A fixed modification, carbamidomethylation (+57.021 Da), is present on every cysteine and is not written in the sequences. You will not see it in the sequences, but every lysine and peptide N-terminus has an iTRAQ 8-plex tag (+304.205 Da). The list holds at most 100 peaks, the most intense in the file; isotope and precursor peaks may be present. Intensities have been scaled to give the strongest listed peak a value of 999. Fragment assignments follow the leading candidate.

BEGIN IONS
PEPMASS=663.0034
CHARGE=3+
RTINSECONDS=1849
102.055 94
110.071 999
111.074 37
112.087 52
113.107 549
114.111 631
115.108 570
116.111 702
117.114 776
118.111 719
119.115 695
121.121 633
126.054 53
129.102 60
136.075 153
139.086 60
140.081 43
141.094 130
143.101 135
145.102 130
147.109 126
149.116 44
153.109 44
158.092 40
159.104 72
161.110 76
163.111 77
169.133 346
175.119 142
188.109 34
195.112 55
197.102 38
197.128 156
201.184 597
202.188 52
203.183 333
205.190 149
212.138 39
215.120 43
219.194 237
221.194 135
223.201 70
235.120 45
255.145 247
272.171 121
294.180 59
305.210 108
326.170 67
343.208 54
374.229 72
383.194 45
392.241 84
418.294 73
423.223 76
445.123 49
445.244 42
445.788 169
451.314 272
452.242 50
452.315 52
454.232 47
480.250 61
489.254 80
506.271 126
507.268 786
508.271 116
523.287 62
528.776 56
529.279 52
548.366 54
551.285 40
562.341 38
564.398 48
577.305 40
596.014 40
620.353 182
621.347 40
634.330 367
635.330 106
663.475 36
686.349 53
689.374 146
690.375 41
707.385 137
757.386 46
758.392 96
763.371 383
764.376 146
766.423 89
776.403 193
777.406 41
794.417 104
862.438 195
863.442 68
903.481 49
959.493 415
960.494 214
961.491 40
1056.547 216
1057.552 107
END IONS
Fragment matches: 102.055 is Imm-E, 110.071 is Imm-H, 111.074 is Imm-H 13C, 112.087 is Imm-R-NH3, 113.107 is tag reporter, 114.111 is tag reporter, 115.108 is tag reporter, 116.111 is tag reporter, 117.114 is tag reporter, 118.111 is tag reporter, 119.115 is tag reporter, 121.121 is tag reporter, 136.075 is Imm-Y, 158.092 is y1-NH3, 169.133 is internal PV-CO, 175.119 is y1, 195.112 is internal PP, 197.128 is internal PV, 235.120 is internal HP, 255.145 is y2-NH3, 272.171 is y2, 294.180 is internal PPV, 305.210 is cleaved tag, 326.170 is internal PVE, 343.208 is y3, 383.194 is internal PVEG, 392.241 is b1, 423.223 is internal PPVE, 454.232 is internal PVEGA, 480.250 is y9++, 506.271 is y4, 507.268 is b2, 508.271 is b2 13C, 528.776 is y10++, 529.279 is y10++ 13C, 551.285 is internal PPVEGA, 577.305 is y5, 620.353 is b3, 621.347 is b3 13C, 634.330 is y6, 635.330 is y6 13C, 689.374 is b4-H2O, 690.375 is b4-H2O 13C, 707.385 is b4, 763.371 is y7, 764.376 is y7 13C, 766.423 is a5, 776.403 is b5-H2O, 777.406 is b5-H2O 13C, 794.417 is b5, 862.438 is y8, 863.442 is y8 13C, 959.493 is y9, 960.494 is y9 13C, 961.491 is y9 13C2, 1056.547 is y10, 1057.552 is y10 13C
Leading candidate: SDISSHPPVEGAYAPR 90%
Monoisotopic mass: 1986.0114 Da | Precursor mass error: -11.6 ppm | Matched intensity: 75% | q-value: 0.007 | Protein: Staphylococcal nuclease domain-containing protein 1 (Snd1, Q66X93) | Position in protein: 715-730 | Measured neutral mass: 1985.988 Da | Order taken from the database: none

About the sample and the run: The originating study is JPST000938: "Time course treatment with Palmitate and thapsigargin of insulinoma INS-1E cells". Source species: Rattus rattus. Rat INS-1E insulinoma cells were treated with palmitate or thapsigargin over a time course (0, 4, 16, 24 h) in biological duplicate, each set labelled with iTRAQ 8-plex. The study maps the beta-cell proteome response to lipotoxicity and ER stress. Proteolysis: trypsin. Setup: LTQ Orbitrap Velos, HCD.